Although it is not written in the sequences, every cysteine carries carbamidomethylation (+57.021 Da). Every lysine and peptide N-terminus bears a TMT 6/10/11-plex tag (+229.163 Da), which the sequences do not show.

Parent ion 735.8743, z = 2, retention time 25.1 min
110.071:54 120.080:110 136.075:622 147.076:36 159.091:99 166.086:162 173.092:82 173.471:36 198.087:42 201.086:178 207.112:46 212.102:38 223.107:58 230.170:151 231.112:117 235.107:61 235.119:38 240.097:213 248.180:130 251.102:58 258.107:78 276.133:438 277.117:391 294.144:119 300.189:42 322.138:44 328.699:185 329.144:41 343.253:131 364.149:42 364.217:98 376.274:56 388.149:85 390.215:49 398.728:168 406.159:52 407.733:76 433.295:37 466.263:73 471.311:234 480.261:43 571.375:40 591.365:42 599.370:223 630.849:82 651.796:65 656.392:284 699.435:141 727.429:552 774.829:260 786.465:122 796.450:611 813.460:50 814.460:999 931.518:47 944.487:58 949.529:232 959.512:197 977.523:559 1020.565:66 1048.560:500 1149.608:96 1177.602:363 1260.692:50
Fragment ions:
166.086: y(1)
294.144: y(2)
343.253: b(1)
471.311: b(2)
599.370: b(3)
656.392: b(4)
727.429: b(5)
814.460: b(6)
977.523: b(7)
1048.560: b(8)
1177.602: b(9)
276.133: y(2)-H2O
277.117: y(2)-NH3
406.159: y(3)-NH3
796.450: b(6)-H2O
959.512: b(7)-H2O
571.375: a(3)
699.435: a(5)
786.465: a(6)
949.529: a(7)
1020.565: a(8)
1149.608: a(9)
173.092: internal AE-CO
201.086: internal AE
207.112: internal YA-CO
223.107: internal SY-CO
235.107: internal YA
240.097: internal EQ-H2O
251.102: internal SY
258.107: internal EQ
322.138: internal ASY
329.144: internal AEQ
364.149: internal YAE
120.080: immonium F
136.075: immonium Y
230.170: whole tag
Suggested sequence: LQQGASYAEQF, high, 99%
Backbone bonds with an ion: 10 of 10; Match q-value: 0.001; From protein: Bys1 family protein (CTHT_0027570, G0S763); Residues: 48-58; Organism: Chaetomium thermophilum; Residues whose order the peaks leave open: none

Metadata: The sample originates from Thermochaetoides thermophila. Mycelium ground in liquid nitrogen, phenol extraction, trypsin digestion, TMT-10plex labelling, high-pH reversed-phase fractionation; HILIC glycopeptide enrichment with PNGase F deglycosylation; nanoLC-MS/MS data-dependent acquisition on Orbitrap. Conditions of this sample: strain: CGMCC 3.17990; material: mycelium; medium: CCM medium; time: 3 days growth; temperature: 30, 50 and 55 °C mixed in one TMT set; fraction: 13. Proteins were subjected to digestion with trypsin. Mass spectrometer: Q Exactive Plus. Fragmentation method: HCD.